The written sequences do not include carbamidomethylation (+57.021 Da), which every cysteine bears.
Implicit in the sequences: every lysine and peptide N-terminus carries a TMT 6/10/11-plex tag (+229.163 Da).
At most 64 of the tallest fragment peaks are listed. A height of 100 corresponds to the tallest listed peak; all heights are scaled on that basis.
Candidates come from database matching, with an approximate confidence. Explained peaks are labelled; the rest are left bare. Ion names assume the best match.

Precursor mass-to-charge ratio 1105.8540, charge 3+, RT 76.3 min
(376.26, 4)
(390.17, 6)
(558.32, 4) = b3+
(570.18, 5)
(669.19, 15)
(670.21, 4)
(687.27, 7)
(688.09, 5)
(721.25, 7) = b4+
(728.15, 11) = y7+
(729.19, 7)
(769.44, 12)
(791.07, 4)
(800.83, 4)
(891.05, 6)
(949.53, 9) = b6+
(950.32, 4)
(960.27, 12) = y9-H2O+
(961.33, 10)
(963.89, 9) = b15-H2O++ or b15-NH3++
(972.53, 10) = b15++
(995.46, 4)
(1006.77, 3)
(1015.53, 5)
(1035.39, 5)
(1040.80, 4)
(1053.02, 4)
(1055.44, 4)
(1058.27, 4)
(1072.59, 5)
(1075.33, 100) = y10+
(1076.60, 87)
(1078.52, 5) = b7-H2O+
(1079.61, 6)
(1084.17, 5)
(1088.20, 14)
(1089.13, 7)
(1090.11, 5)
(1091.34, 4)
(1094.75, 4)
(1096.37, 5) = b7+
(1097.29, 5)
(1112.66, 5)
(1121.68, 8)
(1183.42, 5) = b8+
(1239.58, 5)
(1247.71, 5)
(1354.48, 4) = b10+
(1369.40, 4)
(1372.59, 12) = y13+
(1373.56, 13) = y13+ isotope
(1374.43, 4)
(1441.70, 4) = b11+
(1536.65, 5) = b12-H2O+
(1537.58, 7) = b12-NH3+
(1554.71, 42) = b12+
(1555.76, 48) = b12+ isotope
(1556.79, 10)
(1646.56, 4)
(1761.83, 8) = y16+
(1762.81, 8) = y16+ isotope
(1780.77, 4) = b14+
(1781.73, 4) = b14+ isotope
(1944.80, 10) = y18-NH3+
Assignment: EAQYNNFSGNSLPEYPTVPSYPGSGQWP 90%
Formula: C148[13C]4H212N35[15N]O48
Theoretical neutral mass: 3314.5359 Da
Intensity explained: 53%
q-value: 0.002

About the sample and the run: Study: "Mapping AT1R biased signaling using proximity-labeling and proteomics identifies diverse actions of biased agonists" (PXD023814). Sample origin: Homo sapiens. The study maps proteins near the angiotensin II type 1 receptor (AT1R) after stimulation with six ligands of different bias (full agonist, partial agonist, G protein-biased and beta-arrestin-biased agonists) at 90 s, 10 min and 60 min, using APEX peroxidase proximity labeling in receptor-overexpressing cells. Biotinylated proteins were enriched and quantified by multiplexed TMT proteomics, with four independent experiments per time point. Recorded for this sample: material: cells (streptavidin-enriched proximity-labeled proteins); genotype: doxycycline-inducible AT1R-APEX overexpression; extract: biotin-streptavidin enrichment; method: TMT multiplexed labeling, Orbitrap. Proteolytic enzyme: trypsin. Fragmentation: CID. MS2 resolution: low (0.5 m/z tolerance).